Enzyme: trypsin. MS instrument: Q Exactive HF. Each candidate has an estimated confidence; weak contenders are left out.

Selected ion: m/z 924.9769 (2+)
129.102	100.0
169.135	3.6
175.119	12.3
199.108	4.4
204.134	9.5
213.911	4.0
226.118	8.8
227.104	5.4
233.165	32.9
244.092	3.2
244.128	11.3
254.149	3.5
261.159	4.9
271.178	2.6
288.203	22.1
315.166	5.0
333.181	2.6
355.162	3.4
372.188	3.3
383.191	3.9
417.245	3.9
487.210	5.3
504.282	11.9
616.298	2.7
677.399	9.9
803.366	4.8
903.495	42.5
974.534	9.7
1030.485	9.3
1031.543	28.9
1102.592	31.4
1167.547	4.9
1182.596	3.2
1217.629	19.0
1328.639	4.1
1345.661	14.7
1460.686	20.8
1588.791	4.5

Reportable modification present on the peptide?
No reportable modification.

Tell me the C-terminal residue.
R (arginine).

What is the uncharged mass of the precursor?
1847.939 Da, obtained as 2 × (m/z − 1.00728).

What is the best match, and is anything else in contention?
FIKDQDAGAPEFLELR, probability 0.99

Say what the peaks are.
175.119 y1, 199.108 PE-28 internal, 226.118 GAP internal, 227.104 PE internal, 233.165 a2, 244.092 DQ internal, 244.128 KD internal, 261.159 b2, 271.178 y2-17, 288.203 y2, 355.162 GAPE internal, 372.188 KDQ internal, 417.245 y3, 504.282 b4, 616.298 PEFLE internal, 677.399 y5, 903.495 y7, 974.534 y8, 1031.543 y9, 1102.592 y10, 1217.629 y11, 1328.639 y12-17, 1345.661 y12, 1460.686 y13, 1588.791 y14

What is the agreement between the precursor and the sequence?
The error is -1.4 ppm, given a calculated m/z of 924.9782.

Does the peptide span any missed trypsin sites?
1 missed: after K3.

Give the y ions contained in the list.
y1, y2, y3, y5, y7, y8, y9, y10, y11, y12, y13 and y14.

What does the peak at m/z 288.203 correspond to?
At m/z 288.203: y2, corresponding to the last 2 residues (LR), charge 1+.